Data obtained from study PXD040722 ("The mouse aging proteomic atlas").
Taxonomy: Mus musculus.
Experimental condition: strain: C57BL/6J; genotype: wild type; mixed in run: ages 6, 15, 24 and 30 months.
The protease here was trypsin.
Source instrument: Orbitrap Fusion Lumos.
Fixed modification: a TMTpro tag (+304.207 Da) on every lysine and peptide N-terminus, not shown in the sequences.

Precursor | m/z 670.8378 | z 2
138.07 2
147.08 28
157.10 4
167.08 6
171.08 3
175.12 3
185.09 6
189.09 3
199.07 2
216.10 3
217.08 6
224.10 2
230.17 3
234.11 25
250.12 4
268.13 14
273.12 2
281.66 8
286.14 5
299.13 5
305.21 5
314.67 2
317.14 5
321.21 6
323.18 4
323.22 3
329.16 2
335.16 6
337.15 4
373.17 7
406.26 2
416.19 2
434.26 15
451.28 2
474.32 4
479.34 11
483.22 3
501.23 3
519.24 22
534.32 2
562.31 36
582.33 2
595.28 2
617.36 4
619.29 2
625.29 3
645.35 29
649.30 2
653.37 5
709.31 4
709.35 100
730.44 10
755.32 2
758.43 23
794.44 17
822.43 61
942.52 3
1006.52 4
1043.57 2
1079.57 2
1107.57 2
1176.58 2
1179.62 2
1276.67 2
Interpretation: EQM[+15.9949]LPSTSQ, firm
Formula: C49[13C]7H94N12[15N]2O21S | Calculated mass: 1339.6614 Da | Error: -0.3 ppm | Cleavages seen: 7 of 8 | Organism: Mus musculus | Precursor neutral mass: 1339.661 Da | Order taken from the database: P5-S6
Peaks accounted for: 709.35 -> b3+, 822.43 -> b4+, 562.31 -> b2+, 645.35 -> b3-CH4SO+, 147.08 -> y1+, 234.11 -> y2+, 758.43 -> b4-CH4SO+, 519.24 -> y5+, 794.44 -> a4+, 434.26 -> b1+, 268.13 -> internal-PST-H2O, 373.17 -> internal-PSTS, 185.09 -> internal-PS, 217.08 -> y2-NH3+, 167.08 -> internal-PS-H2O, 335.16 -> y3+, 286.14 -> internal-PST, 317.14 -> y3-H2O+, 305.21 -> tag ion, 1006.52 -> b6+, 157.10 -> internal-PS-CO, 501.23 -> y5-H2O+, 171.08 -> internal-ST-H2O, 216.10 -> y2-H2O+, 942.52 -> b6-CH4SO+, 189.09 -> internal-ST, 1043.57 -> b7-CH4SO+, 406.26 -> a1+, 534.32 -> a2+, 1079.57 -> a7+, 1107.57 -> b7+, 1176.58 -> b8-H2O+